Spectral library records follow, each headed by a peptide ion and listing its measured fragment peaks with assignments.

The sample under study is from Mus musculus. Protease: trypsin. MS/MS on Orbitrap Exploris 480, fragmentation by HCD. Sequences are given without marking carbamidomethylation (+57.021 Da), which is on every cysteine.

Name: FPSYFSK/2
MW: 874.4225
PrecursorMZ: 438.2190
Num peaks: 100
110.071 4
115.050 2
120.081 100 imm F
129.102 9 y1-18
130.086 4 y1-17
133.043 4
136.076 3 imm Y
147.113 9 y1
157.061 4
157.098 4 internal PS-28
158.094 2
159.092 4
167.082 2 internal PS-18
171.113 1
173.129 3
175.071 3
175.119 11
185.092 5 internal PS
185.165 6
199.181 6
201.123 29
203.065 2
204.135 1
213.161 2
216.135 2 y2-18
217.134 9 a2
219.116 2
223.109 2 internal SY-28
225.125 1
227.175 2
229.118 4
233.165 41
233.195 2
234.145 11 y2
242.151 1
244.167 2
245.129 5 b2
246.127 2
251.103 3 internal SY
261.159 30
273.120 2
274.122 3
283.178 1
286.720 1
308.675 1
316.127 1
326.155 1
329.186 2
330.144 3 internal PSY-18
344.701 1
348.156 4 internal PSY
355.205 1
355.681 3 y6-18(2+)
363.203 3 y3-18
364.684 64 y6(2+)
374.241 4
381.154 2
381.213 10 y3
382.211 2
389.146 1
398.172 3 internal SYF
429.213 2 precursor-18(2+)
446.236 4
467.228 3 a4
468.298 1
487.325 3
488.318 2
495.223 3 b4
503.258 39
532.326 4
535.281 2
544.278 8 y4
548.282 2
549.279 3
564.248 2
565.349 7
573.331 2
574.327 1
582.257 2 internal PSYFS
599.308 2
601.401 2
613.296 3 y5-18
616.341 64
630.336 1
631.309 39 y5
641.288 3
647.353 18
649.328 4
661.371 2
662.367 6
674.385 12
710.346 2 y6-18
728.362 38 y6
761.421 5
762.406 3
763.409 24
770.422 1
775.447 2
777.728 1
789.416 2
Estimated probability: 0.99

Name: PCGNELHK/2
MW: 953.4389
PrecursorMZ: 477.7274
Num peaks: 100
110.071 67 imm H
115.087 17
120.081 4
127.086 4
129.066 3
129.102 35 y1-18
130.086 19 y1-17
133.043 5 imm C(cam)
136.076 9
147.113 38 y1
155.081 4
156.077 8
159.092 3
159.113 7
173.092 4
175.119 14
185.093 4
185.128 5
185.164 4
199.107 3
200.637 24
201.087 4
203.102 5
213.088 4
213.122 3
215.139 3
223.155 5 internal LH-28
230.096 29 a2
245.076 5
251.150 7 internal LH
258.091 30 b2
262.150 6
266.161 17 y2-18
267.110 3
284.172 33 y2
342.167 3
372.184 6
390.677 6
391.714 3
397.258 9 y3
400.266 24
404.674 10 b7(2+)
412.716 3
413.680 17
420.190 3
420.689 6 y7-17(2+)
423.199 3
429.212 12
429.701 5
444.202 3
444.533 6
444.863 3
460.211 9
461.141 3
468.723 29 precursor-18(2+)
471.209 5
515.292 3
523.265 3
526.297 3 y4
541.169 4 b5-17
551.255 8
558.198 14 b5
569.266 3
574.225 4
585.270 4
586.330 5
600.252 6
605.301 6
630.334 5
640.340 4 y5
643.290 11 a6
654.251 9 b6-17
666.795 3
671.283 20 b6
672.278 5
679.357 8 y6-18
680.350 3
683.292 3
697.230 3
697.366 56 y6
699.376 8
705.348 5
708.347 4
711.281 13
715.276 8
725.386 9
729.293 8
743.360 4
766.340 5
769.344 7
780.347 7 a7
791.325 3
808.342 15 b7
822.360 3
826.351 12
839.386 15 y7-18
840.367 13 y7-17
844.318 5
854.432 3
857.394 100 y7
Estimated probability: 0.99

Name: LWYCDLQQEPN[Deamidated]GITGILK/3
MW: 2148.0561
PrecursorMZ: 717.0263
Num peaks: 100
110.071 3
120.081 5
129.066 4
129.102 6 y1-18
130.086 5 y1-17
136.076 5 imm Y
141.103 10
146.093 3
147.113 10 y1
157.134 18
159.092 5 imm W
181.097 2
185.129 18
185.165 3
187.087 3
201.123 2
204.135 4
213.087 4 internal PN[Deamidated]
214.119 3
228.135 3
230.115 4 internal QE-28
239.114 3
240.097 9 internal QE-18
241.082 7
242.150 3 internal LQ
257.125 5 internal QQ
258.109 14 internal QE
260.198 6 y2
272.176 11 a2
275.172 5
276.067 3 internal CD
284.197 3 internal GIL
300.171 21 b2
324.104 3 internal YC
352.114 3
357.176 2 internal DLQ
368.157 2 internal QQE-18
369.139 5
369.649 2
381.140 2
386.167 3 internal QQE
389.149 4 internal CDL
412.198 2
426.194 4
430.303 6 y4
439.129 11 internal YCD
448.272 2 y9-18(2+)
457.272 58 y9(2+)
463.235 7 b3
510.180 3 internal WYC
517.213 2 internal CDLQ
524.215 2
531.352 10 y5
541.261 3 internal PN[Deamidated]GITG
552.210 5 internal YCDL
576.816 3 y11-18(2+)
595.276 3
623.269 4 b4
625.208 2 internal WYCD
626.352 5
654.348 13
665.300 3
680.272 4
701.458 14 y7
738.292 19 b5
757.461 4
767.435 8
806.362 2
808.330 3
816.485 25 y8
819.952 3
823.385 6 a6
833.368 3 b6-18
840.452 2
851.378 16 b6
866.364 2
868.404 4
870.479 14
894.465 3
894.976 4
895.521 9 y9-18
904.529 6
913.535 100 y9
916.983 3
925.498 4
925.993 14
934.506 9
937.380 3
979.438 10 b7
984.045 14
1017.607 4
1024.566 3 y10-18
1042.589 6 y10
1090.484 2
1107.499 4 b8
1134.608 2
1145.666 3
1153.610 3 y11-17
1170.629 2 y11
1236.546 3 b9
Estimated probability: 0.99

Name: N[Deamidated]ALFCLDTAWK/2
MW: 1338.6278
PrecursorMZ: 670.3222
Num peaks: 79
110.071 5
115.611 5
120.081 36 imm F
124.429 2
129.065 2
129.102 7 y1-18
130.086 5 y1-17
131.118 6
133.044 5 imm C(cam)
136.076 8
141.067 4
147.113 13 y1
159.076 26 a2
159.092 10 imm W
160.767 2
165.103 4
175.119 5
185.128 3 internal AL
187.071 39 b2
190.181 2
197.129 4
199.181 3
201.124 2
213.160 3
214.155 4
215.140 3
225.123 3
233.166 19 internal LF-28
242.150 8
244.095 3
246.127 4 internal CL-28
254.150 4
255.134 30
261.160 7 internal LF
272.161 9 a3
274.122 3 internal CL
280.111 3 internal FC-28
300.156 36 b3
308.107 8 internal FC
330.181 4
333.193 18 y2
334.142 3
357.177 9
369.176 3
401.215 2
402.204 3
403.166 4
404.230 9 y3
419.229 5 a4
421.190 6 internal LFC
443.266 2
447.219 11 b4
460.195 2
488.264 3
491.263 22
520.745 11 y8(2+)
543.230 3
550.236 3
561.243 5
564.316 3
620.303 24 y5
638.313 3
678.403 4
690.285 3
708.310 3
724.351 8
733.388 39 y6
747.306 3
871.407 14
876.391 5 y7-17
893.417 100 y7
893.640 5
915.507 4
984.510 11
1040.486 94 y8
1042.480 12
1099.524 31
1153.568 14 y9
1210.554 4
Estimated probability: 0.98